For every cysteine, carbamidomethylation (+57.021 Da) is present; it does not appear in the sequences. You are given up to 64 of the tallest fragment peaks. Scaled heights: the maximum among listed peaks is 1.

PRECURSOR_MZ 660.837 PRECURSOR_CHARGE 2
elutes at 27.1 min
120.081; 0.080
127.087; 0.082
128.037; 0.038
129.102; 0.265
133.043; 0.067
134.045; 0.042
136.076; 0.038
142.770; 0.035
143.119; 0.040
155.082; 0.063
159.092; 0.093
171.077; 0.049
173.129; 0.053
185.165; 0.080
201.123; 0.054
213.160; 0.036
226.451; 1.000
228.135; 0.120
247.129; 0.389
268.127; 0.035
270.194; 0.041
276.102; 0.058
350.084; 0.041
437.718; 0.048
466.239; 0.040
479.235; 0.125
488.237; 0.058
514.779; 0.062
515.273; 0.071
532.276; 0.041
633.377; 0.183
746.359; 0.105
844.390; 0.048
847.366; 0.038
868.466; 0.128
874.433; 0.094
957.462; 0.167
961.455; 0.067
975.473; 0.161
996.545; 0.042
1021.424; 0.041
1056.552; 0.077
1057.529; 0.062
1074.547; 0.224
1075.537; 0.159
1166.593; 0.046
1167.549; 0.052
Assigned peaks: 532.276 [y5], 270.194 [b2], 961.455 [b8], 1075.537 [b9], 120.081 [F immonium]
What it could be: {"LRDEFQTANAR": "probable, 90%"}
Mods: none
Calculated monoisotopic mass: 1319.6582 Da
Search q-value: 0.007
Protein's organism: Homo sapiens
Residues whose order the peaks leave open: L1-R2, D3-Q6, T7-A8, A10-R11

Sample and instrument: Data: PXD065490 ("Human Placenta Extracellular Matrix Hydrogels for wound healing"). The origin of the sample is Homo sapiens. Peptides were generated by digestion with trypsin. The instrument in this experiment was Orbitrap Exploris 480.